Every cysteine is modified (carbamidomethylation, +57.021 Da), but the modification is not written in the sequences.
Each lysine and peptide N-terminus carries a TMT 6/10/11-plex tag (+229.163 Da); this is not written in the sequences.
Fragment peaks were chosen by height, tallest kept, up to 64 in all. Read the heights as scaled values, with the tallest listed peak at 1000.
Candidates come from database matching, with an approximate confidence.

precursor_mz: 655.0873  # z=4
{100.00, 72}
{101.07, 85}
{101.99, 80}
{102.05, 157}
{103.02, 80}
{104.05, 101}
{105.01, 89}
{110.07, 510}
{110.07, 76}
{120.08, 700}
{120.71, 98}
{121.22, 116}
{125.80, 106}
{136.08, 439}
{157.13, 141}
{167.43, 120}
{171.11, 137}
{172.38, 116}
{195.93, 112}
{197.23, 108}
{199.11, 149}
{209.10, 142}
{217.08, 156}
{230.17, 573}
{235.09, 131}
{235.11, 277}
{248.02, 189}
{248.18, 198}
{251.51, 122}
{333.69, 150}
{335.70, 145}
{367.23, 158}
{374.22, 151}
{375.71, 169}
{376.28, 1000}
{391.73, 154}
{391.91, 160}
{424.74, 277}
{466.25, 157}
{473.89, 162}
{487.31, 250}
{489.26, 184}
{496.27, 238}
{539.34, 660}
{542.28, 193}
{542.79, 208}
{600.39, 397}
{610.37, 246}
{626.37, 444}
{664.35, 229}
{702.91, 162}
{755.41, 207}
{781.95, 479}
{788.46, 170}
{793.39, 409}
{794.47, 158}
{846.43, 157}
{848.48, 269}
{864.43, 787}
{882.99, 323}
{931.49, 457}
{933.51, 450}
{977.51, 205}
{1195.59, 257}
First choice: TAFDEAIAELDTLNEESYK
Probability correct: 0.90
PTMs: only the fixed ones | Precursor error: -0.4 ppm | Explained intensity: 37% | Taxon: Felis catus | Observed mass: 2616.320 Da | Order not shown by the fragments: T1-D4, A8-E15
Peak identities: 376.28 = y1 | 539.34 = y2 | 626.37 = y3 | 755.41 = y4 | 664.35 = b4 | 793.39 = b5 | 864.43 = b6 | 977.51 = b7 | 102.05 = immonium E | 120.08 = immonium F | 136.08 = immonium Y | 230.17 = whole tag

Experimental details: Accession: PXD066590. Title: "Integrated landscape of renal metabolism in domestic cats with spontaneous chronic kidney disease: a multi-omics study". The sample originates from Felis catus. The sample was digested using trypsin. Instrument | Orbitrap Fusion Lumos.